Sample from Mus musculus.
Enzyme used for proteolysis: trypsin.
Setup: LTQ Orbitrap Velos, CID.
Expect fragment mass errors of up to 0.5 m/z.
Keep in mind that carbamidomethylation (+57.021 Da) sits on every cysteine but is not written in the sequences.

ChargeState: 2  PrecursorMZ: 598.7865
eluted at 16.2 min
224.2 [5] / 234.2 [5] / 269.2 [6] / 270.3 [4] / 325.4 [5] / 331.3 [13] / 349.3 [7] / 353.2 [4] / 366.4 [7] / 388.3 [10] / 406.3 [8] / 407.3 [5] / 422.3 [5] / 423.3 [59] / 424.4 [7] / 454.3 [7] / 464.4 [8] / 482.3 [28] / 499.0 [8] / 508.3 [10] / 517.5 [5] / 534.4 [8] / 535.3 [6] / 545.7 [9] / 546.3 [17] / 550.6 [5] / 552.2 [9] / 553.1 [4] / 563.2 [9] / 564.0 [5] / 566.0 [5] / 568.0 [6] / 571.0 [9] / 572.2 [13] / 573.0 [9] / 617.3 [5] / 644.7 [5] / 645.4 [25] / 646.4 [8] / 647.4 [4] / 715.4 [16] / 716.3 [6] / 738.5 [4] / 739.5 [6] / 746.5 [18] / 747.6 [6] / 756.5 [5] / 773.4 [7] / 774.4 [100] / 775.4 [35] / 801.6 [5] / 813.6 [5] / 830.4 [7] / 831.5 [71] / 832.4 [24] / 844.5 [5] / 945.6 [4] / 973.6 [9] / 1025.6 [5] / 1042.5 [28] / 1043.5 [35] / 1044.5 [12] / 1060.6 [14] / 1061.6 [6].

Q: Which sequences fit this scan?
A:
1. GR[Label:13C(6)15N(4)]EEYEGPNK[Label:13C(6)15N(2)], 99%

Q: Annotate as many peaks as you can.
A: y2 (269.2), y3 (366.4), y4 (423.3), y6 (715.4), y7 (844.5), y8 (973.6), b2 (224.2), b3 (353.2), b4 (482.3), b5 (645.4), b6 (774.4), b7 (831.5), b9 (1042.5), y4-NH3 (406.3), y5-H2O (534.4), b6-H2O (756.5), b7-H2O (813.6), b9-NH3 (1025.6), a3 (325.4), a4 (454.3), y4 M+1 (424.4), b5 M+1 (646.4), y6 M+1 (716.3), b6 M+1 (775.4), b7 M+1 (832.4)

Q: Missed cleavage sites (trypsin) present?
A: Missed cleavages: none.